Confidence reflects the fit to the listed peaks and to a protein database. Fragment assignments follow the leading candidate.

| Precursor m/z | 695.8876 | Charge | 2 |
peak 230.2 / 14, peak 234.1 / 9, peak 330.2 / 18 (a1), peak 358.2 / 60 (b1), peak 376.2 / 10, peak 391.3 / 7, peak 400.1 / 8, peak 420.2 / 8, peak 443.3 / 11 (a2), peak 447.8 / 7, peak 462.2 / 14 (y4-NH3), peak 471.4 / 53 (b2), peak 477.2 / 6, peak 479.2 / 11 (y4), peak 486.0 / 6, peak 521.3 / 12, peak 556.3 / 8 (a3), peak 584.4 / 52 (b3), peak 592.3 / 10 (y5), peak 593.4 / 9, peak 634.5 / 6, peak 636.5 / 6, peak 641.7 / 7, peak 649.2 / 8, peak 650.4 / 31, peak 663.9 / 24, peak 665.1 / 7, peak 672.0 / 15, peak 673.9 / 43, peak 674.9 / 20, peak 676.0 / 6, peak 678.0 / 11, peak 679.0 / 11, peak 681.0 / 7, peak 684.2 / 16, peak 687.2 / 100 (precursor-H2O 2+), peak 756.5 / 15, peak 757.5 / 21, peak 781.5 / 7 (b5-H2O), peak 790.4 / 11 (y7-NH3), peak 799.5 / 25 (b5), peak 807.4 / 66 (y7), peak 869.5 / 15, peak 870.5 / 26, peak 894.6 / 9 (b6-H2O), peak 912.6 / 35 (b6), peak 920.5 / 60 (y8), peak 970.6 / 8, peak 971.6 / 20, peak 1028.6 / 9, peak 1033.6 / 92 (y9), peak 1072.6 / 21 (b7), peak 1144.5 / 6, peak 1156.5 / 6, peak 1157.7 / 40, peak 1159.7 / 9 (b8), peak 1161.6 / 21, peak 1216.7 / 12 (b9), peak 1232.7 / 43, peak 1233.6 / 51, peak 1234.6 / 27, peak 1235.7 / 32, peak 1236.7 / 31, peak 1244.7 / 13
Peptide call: [TMT6plex]-QLINTLC[Carbamidomethyl]SGR
P(correct): 99%
Molecular formula: C55[13C]4H104N17[15N]O18S | Calculated mass: 1389.7601 Da | Bonds covered: 8 of 9 | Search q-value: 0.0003 | Species: Homo sapiens | Observed mass: 1389.761 Da | Stretches of unproven order: N4-T5

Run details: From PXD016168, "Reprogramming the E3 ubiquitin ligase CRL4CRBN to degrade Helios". The sample material stems from Homo sapiens. The sample: run type: fraction series; strain: Jurkat; material: cells; health: T-cell acute lymphoblastic leukemia cell line; time: 4 hours; tmt channels: vehicle (DMSO) x3, ALV1 1 µM, ALV2 1 µM; fraction: 7. The digest was prepared with trypsin. Fragmentation by CID; spectra measured on Orbitrap Fusion Lumos. Fragment masses are of low resolution, good to about 0.5 m/z.